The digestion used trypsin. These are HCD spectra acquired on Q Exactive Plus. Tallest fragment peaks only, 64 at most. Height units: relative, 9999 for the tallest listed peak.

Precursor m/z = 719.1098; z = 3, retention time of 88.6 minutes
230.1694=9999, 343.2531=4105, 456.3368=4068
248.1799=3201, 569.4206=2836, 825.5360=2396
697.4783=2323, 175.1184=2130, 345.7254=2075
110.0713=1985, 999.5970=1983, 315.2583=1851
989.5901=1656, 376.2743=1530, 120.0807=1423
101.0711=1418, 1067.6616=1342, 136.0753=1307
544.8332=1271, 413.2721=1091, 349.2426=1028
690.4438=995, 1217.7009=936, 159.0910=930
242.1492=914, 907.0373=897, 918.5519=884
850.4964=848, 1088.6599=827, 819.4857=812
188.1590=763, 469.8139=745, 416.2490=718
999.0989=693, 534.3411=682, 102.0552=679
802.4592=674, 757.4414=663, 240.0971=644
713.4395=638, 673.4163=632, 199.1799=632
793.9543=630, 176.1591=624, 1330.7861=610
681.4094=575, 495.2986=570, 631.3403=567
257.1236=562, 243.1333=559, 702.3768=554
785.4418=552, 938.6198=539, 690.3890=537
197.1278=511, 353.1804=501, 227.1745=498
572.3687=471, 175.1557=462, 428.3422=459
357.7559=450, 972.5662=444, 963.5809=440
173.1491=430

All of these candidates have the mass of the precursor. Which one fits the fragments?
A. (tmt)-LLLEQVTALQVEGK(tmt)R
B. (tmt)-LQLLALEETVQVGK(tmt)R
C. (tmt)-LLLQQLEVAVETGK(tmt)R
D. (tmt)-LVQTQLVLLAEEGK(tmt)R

C fits best.

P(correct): 99%
Peak annotations: {"175.12": "y(1)", "690.44": "y(4)", "345.73": "y(4)(2+)", "819.49": "y(5)", "918.55": "y(6)", "989.59": "y(7)", "495.30": "y(7)(2+)", "1088.66": "y(8)", "544.83": "y(8)(2+)", "1217.70": "y(9)", "1330.79": "y(10)", "793.95": "y(12)(2+)", "850.50": "y(13)(2+)", "907.04": "y(14)(2+)", "343.25": "b(1)", "456.34": "b(2)", "569.42": "b(3)", "697.48": "b(4)", "825.54": "b(5)", "938.62": "b(6)", "1067.66": "b(7)", "572.37": "y(3)-NH3", "673.42": "y(4)-NH3", "802.46": "y(5)-NH3", "972.57": "y(7)-NH3", "785.44": "y(12)-NH3(2+)", "315.26": "a(1)", "428.34": "a(2)", "713.44": "p-NH3(3+)", "199.18": "int LL-CO", "227.17": "int LL", "242.15": "int LQ", "243.13": "int LE", "257.12": "int QQ", "101.07": "imm Q", "102.06": "imm E", "230.17": "intact tag"}